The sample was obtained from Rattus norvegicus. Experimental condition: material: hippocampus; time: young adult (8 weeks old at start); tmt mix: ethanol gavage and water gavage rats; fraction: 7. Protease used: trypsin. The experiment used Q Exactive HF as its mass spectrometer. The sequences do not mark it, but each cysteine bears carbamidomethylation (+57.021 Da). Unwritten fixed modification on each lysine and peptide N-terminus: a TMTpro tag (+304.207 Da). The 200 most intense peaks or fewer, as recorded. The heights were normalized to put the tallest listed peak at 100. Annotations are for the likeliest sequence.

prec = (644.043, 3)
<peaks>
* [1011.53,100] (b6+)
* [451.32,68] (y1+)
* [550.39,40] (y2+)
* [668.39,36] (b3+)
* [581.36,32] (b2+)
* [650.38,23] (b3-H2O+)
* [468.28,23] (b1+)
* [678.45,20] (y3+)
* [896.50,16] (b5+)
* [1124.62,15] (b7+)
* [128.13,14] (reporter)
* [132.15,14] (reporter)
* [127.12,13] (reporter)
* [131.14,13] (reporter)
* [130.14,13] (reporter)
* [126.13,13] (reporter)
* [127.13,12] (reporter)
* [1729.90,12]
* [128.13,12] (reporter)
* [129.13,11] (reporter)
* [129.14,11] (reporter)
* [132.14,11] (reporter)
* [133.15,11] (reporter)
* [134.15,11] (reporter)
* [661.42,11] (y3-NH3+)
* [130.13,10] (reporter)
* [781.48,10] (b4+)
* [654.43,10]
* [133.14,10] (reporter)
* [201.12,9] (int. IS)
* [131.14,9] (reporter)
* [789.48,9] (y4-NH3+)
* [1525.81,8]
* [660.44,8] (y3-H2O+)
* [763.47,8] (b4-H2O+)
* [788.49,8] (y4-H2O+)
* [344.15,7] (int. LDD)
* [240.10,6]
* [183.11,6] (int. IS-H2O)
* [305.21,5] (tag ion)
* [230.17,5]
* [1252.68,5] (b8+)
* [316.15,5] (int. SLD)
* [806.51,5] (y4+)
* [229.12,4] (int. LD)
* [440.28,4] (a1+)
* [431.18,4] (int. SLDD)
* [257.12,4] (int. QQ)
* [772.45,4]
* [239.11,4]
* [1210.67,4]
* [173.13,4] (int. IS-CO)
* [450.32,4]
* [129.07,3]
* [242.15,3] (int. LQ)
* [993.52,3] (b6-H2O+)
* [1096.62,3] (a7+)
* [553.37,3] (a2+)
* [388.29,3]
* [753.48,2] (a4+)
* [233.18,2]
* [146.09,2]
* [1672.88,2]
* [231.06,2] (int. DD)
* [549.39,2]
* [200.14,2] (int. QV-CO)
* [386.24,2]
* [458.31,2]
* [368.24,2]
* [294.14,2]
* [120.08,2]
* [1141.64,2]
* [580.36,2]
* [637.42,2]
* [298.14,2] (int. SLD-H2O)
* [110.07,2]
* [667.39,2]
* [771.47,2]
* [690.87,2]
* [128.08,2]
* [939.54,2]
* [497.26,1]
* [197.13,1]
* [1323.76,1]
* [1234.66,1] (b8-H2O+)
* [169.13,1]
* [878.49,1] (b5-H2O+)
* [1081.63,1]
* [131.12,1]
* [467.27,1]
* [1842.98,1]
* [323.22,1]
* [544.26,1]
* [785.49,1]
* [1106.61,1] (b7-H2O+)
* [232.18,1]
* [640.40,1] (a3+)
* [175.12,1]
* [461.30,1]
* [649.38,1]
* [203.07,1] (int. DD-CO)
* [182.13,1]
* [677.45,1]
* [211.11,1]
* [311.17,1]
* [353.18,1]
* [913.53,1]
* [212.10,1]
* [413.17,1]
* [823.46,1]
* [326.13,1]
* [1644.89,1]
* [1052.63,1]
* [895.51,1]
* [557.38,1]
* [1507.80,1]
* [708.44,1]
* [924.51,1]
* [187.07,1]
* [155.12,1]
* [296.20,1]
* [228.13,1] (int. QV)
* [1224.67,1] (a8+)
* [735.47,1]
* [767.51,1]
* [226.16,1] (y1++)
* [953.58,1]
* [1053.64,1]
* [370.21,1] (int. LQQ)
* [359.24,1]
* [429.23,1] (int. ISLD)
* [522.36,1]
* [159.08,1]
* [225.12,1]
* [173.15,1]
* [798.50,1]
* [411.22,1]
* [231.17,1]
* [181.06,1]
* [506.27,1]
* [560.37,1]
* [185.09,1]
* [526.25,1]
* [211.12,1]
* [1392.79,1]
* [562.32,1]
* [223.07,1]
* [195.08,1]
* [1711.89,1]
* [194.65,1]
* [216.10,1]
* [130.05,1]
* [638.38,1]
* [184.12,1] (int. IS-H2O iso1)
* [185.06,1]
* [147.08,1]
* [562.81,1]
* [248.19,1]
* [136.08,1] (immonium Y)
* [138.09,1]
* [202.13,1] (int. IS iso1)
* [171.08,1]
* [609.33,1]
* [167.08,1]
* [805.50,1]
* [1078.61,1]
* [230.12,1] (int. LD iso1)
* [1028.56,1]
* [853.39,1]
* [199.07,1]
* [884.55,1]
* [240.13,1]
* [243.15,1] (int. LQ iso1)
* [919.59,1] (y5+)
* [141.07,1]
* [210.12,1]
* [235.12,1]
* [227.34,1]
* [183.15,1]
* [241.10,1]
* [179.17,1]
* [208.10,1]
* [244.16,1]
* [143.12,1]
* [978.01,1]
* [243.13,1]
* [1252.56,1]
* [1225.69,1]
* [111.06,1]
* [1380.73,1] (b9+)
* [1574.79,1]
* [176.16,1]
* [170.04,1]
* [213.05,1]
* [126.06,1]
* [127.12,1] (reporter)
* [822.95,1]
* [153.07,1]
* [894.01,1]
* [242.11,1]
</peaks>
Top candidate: YISLDDLQQVK
Confidence: very high
Also possible: nothing close
Modifications: only the fixed ones | Chemical formula: C75[13C]14H146N16[15N]4O26 | Calculated mass: 1929.1068 Da | Explained intensity: 82% | Backbone bonds with an ion: 10 of 10 | Protein: Glycerophosphocholine cholinephosphodiesterase ENPP6 (Enpp6, B0BND0) | Location: 258-268 | Protein's organism: Rattus norvegicus | Precursor neutral mass: 1929.107 Da